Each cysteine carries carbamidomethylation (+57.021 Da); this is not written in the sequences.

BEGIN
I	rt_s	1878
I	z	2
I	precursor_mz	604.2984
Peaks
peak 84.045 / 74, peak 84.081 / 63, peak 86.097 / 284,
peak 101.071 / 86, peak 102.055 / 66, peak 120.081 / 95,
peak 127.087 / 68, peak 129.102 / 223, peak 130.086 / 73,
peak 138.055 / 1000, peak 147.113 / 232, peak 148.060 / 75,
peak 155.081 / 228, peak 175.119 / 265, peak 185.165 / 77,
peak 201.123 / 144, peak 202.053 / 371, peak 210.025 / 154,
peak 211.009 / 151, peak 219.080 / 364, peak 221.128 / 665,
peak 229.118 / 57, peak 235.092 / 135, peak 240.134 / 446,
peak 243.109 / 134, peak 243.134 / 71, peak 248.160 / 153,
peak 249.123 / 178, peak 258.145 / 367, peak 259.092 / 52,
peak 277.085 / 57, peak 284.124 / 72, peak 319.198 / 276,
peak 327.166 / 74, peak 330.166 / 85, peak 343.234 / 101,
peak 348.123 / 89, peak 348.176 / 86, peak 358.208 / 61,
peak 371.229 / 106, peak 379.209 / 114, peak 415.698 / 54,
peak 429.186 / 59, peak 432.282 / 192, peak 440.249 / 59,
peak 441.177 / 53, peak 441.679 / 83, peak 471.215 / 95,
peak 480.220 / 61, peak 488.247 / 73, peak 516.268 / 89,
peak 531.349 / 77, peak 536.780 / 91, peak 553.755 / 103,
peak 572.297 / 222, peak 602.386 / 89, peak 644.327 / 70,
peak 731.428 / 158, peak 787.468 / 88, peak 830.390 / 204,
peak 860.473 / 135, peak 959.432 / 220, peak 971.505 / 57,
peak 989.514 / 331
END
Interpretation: unknown
Measured neutral mass: 1206.582 Da

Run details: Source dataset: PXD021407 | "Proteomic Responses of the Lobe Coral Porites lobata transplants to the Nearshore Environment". Biological source: Porites lobata. Conditions of this sample: material: coral fragment; extract: host S9 post-mitochondrial protein fraction, tryptic digest. Digestion of the proteins employed trypsin. Spectra were acquired by HCD fragmentation; the instrument was Q Exactive.